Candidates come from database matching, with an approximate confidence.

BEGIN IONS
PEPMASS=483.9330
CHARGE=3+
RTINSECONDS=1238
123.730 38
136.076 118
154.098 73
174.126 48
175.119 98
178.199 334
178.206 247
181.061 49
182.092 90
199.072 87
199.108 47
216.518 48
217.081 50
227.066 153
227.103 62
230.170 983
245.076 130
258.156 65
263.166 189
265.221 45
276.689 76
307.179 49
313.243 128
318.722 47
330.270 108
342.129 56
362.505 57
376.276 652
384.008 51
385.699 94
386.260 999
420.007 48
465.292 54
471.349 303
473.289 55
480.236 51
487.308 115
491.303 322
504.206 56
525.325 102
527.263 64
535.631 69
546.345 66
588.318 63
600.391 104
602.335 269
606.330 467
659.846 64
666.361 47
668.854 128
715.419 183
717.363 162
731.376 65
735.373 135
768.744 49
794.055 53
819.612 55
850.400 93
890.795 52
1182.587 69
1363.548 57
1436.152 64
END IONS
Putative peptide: IK[TMT6plex]EDEDDK[TMT6plex] [very high, 99%]
Mods: a TMT 6/10/11-plex tag on K2 and a TMT 6/10/11-plex tag on K8; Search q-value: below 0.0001; Species: Mus musculus
Fragment annotation: cleaved tag 230.17 | y1 376.28 | b2 471.35 | y2-H2O 473.29 | y2 491.30 | y3-H2O 588.32 | b3 600.39 | internal K[TMT6plex]ED 602.34 | y3 606.33 | y7-H2O 2+ 659.85 | y7 2+ 668.85 | b4 715.42 | y4-H2O 717.36 | internal K[TMT6plex]EDE 731.38 | y4 735.37 | y5 850.40

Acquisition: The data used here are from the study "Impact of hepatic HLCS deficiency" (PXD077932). The biological material was derived from Mus musculus. The sample: run type: fraction series; material: liver; genotype: Hlcs floxed; time: 24 h fasted; tmt mix: eGFP-injected control and iCre-injected Hlcs liver knockout; fraction: 23. Peptides were generated by digestion with trypsin. The mass spectrometer used was Orbitrap Fusion Lumos, with HCD as the fragmentation method.